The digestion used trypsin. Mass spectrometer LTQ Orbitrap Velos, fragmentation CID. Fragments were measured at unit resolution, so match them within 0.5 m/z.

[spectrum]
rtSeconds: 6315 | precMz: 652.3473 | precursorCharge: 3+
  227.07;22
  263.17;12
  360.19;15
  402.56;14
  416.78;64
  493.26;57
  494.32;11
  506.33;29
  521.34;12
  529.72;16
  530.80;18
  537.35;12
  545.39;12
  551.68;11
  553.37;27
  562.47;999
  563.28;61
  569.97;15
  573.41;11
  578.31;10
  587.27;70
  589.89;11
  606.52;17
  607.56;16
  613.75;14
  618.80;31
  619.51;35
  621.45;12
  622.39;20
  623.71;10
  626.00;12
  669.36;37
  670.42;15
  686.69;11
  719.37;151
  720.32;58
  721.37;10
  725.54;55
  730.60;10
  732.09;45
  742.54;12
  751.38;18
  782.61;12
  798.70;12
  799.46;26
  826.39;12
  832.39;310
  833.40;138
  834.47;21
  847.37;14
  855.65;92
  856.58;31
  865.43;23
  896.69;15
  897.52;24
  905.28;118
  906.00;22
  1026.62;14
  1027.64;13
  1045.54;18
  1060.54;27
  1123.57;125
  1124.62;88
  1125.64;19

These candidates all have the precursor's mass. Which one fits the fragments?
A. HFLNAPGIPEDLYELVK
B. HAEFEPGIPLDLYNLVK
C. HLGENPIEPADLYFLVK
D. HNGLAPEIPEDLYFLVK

The answer is HNGLAPEIPEDLYFLVK, option D.

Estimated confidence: 99%
Peaks accounted for:
| m/z | ion |
|---|---|
| 416.78 | b8^2 |
| 493.26 | b5 |
| 494.32 | b5+i |
| 506.33 | y4 |
| 553.37 | y9-H2O^2 |
| 562.47 | y9^2 |
| 587.27 | b11^2 |
| 618.80 | y10^2 |
| 669.36 | y5 |
| 670.42 | y5+i |
| 719.37 | b7 |
| 720.32 | b7+i |
| 725.54 | b13^2 |
| 732.09 | y12^2 |
| 832.39 | b8 |
| 833.40 | b8+i |
| 855.65 | b15^2 |
| 897.52 | y7 |
| 905.28 | b16^2 |
| 1123.57 | y9 |
| 1124.62 | y9+i |